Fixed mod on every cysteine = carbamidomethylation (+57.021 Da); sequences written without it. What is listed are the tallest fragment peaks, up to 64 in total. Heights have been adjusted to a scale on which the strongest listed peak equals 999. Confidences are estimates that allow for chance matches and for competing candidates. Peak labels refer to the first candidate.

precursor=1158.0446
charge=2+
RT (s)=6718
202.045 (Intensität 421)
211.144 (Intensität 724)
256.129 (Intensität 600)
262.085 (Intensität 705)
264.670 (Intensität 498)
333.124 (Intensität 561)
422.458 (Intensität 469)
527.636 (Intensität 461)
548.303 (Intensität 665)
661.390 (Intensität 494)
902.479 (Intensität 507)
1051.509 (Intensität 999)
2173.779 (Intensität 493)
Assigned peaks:
y5 548.303
y6 +L 661.390
b2 +TC 262.085
b3 +A 333.124
Potential peptides:
- TCATSGEGLYEGLEWLSNSLK (0.60)
Measured neutral mass: 2314.075 Da

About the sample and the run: Species of origin: Saccharomyces cerevisiae. Sample details: medium: YPD. The sample was digested using trypsin. The experiment used Q Exactive HF as its mass spectrometer.